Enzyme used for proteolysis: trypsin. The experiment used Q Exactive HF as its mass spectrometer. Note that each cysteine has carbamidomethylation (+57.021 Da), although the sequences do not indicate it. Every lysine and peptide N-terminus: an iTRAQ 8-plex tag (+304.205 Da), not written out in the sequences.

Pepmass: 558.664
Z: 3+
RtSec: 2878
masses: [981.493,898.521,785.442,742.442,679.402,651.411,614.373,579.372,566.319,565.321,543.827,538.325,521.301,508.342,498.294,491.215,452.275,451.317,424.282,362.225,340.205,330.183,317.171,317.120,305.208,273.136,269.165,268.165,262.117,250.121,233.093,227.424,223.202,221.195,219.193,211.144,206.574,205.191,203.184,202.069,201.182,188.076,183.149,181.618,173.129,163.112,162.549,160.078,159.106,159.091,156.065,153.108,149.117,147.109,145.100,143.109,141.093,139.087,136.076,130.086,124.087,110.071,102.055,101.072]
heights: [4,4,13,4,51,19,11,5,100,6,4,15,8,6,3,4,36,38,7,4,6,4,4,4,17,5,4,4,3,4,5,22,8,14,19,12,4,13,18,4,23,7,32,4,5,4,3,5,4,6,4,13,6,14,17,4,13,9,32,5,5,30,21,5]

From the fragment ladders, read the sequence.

The precursor sits at m/z 558.664 with charge 3+, so the neutral mass is 1672.970 Da.

y ions read from the C-terminal end; the starting point is water plus a proton (19.018):
y1 451.317: +432.299 = K(+304.21)
y2 614.373: +163.056 = Y
y4 785.442: +171.069 = tentatively G + N, order unknown
y5 898.521: +113.079 = L/I
Difference between MH+ and the last y ion: 775.46 = an unread stretch

The b ladder begins at 1.007 (a proton) and is read from the N-terminus:
b1 452.275: +451.268 = F with the terminal +304.21
b2 566.319: +114.044 = N
b3 679.402: +113.083 = L/I

Joining the ladders at b 679.402 and y 898.521: 97.06 = P

These steps get as far as FNLPL<gap 171.069>YK, leaving the gaps open. L = Leu or Ile.

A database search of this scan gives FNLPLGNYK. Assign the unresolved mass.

GN weighs 171.064, for the gap of 171.069.
Calculated mass 1672.976 Da; observed 1672.970 Da.

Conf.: high
Ion assignments:
m/z 566.319: b2
m/z 679.402: b3
m/z 451.317: y1
m/z 452.275: b1
m/z 136.076: Imm-Y
m/z 183.149: LP-CO internal
m/z 651.411: a3
m/z 305.208: intact tag
m/z 538.325: a2
m/z 785.442: y4
m/z 211.144: LP internal
m/z 614.373: y2
m/z 424.282: a1
m/z 268.165: PLG internal
m/z 898.521: y5
m/z 498.294: y6++